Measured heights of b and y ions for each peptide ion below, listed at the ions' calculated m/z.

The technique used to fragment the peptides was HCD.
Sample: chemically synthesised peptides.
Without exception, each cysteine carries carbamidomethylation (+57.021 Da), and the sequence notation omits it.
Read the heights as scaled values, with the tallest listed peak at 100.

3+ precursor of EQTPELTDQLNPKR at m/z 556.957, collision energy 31
175.119 | 8 y_1;
200.637 | 2 y_3++;
257.658 | 2 y_4++;
258.108 | 14 b_2;
314.200 | 2 y_5++;
359.156 | 4 b_3;
378.230 | 4 y_6++;
400.267 | 22 y_3;
435.743 | 5 y_7++;
486.267 | 15 y_8++;
514.310 | 17 y_4;
542.809 | 27 y_9++;
607.330 | 17 y_10++;
627.394 | 10 y_5;
655.857 | 100 y_11++;
706.381 | 28 y_12++;
755.452 | 11 y_6;
870.479 | 12 y_7;
971.527 | 17 y_8;
1084.611 | 12 y_9;
1213.654 | 6 y_10

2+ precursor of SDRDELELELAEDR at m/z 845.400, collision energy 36
175.119 | 98 y_1;
203.066 | 9 b_2;
290.146 | 64 y_2;
359.167 | 17 b_3;
419.188 | 9 y_3;
423.185 | 4 b_7++;
474.194 | 25 b_4;
479.727 | 6 b_8++;
490.226 | 18 y_4;
544.249 | 5 b_9++;
600.791 | 1 b_10++;
603.237 | 12 b_5;
716.321 | 11 b_6;
732.352 | 20 y_6;
744.370 | 100 y_12++;
801.884 | 2 y_13++;
958.448 | 16 b_8;
974.479 | 37 y_8;
1200.574 | 11 b_10;
1216.606 | 20 y_10;
1271.611 | 8 b_11;
1331.633 | 21 y_11;
1400.654 | 18 b_12;
1515.681 | 27 b_13

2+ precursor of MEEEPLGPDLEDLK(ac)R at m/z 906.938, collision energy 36
175.119 | 24 y_1;
261.090 | 51 b_2;
345.224 | 6 y_2;
390.133 | 25 b_3;
458.309 | 44 y_3;
514.275 | 9 y_8++;
519.176 | 6 b_4;
542.785 | 3 y_9++;
573.336 | 24 y_4;
599.327 | 2 y_10++;
647.854 | 9 y_11++;
702.378 | 20 y_5;
815.462 | 48 y_6;
930.489 | 12 y_7;
1027.542 | 50 y_8;
1084.563 | 100 y_9;
1197.647 | 18 y_10;
1294.700 | 74 y_11;
1423.743 | 5 y_12;
1552.785 | 2 y_13